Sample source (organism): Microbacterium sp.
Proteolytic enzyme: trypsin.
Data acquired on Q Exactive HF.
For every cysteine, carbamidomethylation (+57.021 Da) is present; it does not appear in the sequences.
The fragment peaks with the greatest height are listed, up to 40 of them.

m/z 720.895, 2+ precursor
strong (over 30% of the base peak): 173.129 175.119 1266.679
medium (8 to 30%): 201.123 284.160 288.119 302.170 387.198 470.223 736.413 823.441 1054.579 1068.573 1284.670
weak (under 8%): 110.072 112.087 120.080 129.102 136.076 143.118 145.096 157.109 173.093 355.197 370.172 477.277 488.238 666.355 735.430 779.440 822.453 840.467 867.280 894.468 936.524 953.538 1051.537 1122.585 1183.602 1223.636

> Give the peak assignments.
y1 +R 175.12 | y3 +PD 387.20 | y7 840.47 | y8 +L 953.54 | y8²⁺ 477.28 | y9 +D 1068.57 | b2 +SL 201.12 | b3 +T 302.17 | b5 +AD 488.24 | b10 1054.58 | b12 +PD 1266.68 | y1-H2O 157.11 | y3-NH3 370.17 | y6-H2O 735.43 | y6-NH3 736.41 | y7-H2O 822.45 | y7-NH3 823.44 | y8-NH3 936.52 | y9-NH3 1051.54 | y10-NH3 1122.59 | y11-NH3 1223.64 | b3-H2O 284.16 | b4-H2O 355.20 | b5-H2O 470.22 | a2 173.13 | internal TA-CO 145.10 | internal TA 173.09 | internal TAD 288.12 | immonium R-NH3 112.09

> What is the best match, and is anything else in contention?
SLTADLSPLRPDR
Match probability: 99%
Competing matches: none in contention

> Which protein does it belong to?
Class II fructose-bisphosphatase (glpX, A0ACD4B3B9, Microbacterium maritypicum), residues 3 to 15 (other genes whose proteins hold it: 1).

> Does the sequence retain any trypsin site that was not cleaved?
It has none.

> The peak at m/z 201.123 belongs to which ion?
The peak at m/z 201.123 is the ion b2, which here means the first 2 residues (SL), charge 1+.

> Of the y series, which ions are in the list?
y1, y3, y7, y8 and y9.